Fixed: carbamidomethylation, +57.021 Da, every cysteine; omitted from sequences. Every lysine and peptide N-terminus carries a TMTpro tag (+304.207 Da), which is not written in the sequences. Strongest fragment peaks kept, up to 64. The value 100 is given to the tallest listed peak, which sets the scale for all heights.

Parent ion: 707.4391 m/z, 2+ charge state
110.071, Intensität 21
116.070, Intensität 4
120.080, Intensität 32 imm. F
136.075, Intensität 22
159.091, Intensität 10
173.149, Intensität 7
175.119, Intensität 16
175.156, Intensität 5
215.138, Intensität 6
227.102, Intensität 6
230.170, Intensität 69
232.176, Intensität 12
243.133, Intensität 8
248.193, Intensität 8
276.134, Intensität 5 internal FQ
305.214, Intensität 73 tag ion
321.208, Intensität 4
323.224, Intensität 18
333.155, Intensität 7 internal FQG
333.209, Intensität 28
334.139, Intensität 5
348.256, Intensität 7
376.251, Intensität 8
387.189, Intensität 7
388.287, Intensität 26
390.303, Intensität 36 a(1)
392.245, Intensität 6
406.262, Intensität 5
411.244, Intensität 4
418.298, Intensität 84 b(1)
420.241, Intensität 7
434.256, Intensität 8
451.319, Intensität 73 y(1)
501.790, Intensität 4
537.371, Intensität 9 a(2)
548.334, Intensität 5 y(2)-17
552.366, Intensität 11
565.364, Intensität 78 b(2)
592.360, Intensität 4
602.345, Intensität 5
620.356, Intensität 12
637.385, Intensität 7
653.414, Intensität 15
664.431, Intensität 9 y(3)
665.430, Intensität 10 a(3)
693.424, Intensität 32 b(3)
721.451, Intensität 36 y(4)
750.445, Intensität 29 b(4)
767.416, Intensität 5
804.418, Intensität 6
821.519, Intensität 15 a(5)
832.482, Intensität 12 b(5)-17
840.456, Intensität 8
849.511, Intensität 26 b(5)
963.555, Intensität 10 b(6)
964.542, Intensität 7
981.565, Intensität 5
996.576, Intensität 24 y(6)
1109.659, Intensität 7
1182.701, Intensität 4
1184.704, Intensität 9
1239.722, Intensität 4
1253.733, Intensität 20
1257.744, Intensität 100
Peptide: LFQGVNK [almost certain]
Mods: only the fixed ones
Molecular formula: C53[13C]14H110N12[15N]4O16
Precursor error: -0.0 ppm
Share of listed intensity explained: 52%
Bonds covered: 6 of 6
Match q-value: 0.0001
Protein match: GRB10-interacting GYF protein 2 (Gigyf2, Q6Y7W8)
Species: Mus musculus
Observed mass: 1412.864 Da
Residues whose order the peaks leave open: none

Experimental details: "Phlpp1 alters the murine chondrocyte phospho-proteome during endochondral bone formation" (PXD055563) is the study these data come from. Sample source (organism): Mus musculus. The study asks whether the phosphatases Phlpp1 and Phlpp2 regulate endochondral ossification and how their loss changes chondrocyte signaling. Chondrocytes from wild type, Phlpp1-/-, Phlpp2-/- and Phlpp1/2 double knockout mice were profiled by TMTpro-multiplexed total and phospho-proteomics, alongside transcriptomics. Recorded for this sample: material: chondrocytes; extract: total protein (unenriched); fraction: 10. Proteins were cut into peptides with trypsin. The mass spectrometer used for acquisition was Orbitrap Fusion Lumos.